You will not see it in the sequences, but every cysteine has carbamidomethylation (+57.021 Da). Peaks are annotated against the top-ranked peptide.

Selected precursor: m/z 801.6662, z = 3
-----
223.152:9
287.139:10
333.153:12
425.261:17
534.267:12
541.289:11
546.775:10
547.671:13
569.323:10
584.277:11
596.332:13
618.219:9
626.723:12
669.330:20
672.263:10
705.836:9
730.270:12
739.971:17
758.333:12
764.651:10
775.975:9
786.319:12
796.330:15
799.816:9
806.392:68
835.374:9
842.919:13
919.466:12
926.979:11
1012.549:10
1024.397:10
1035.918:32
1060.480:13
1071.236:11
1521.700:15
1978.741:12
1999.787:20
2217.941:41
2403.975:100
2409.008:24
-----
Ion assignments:
  333.153 b3
  425.261 y3
  669.330 y5
  705.836 y12^2+
  739.971 y18^3+
  806.392 y6
  919.466 y7
  1035.918 y17^2+
  1521.700 y13-H2O
  1978.741 b17
  1999.787 y16
  2217.941 y18
Ranked matches:
#1 NAFACFDEEASGFIHEDHLR and a potassium ion in place of a proton (+37.956 Da), position not fixed by the fragments - 40%
#2 something else - 60%
Observed mass: 2401.977 Da

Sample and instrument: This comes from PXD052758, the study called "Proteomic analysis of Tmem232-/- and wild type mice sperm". The sample comes from Mus musculus. Recorded for this sample: material: sperm from caudal epididymis; time: 8 weeks old; multiplexed genotypes: Tmem232 knockout and wild type. Cleaved with trypsin. The data come from timsTOF Pro. The peak lists were processed by MaxQuant, which moves fragments of known charge to their 1+ m/z.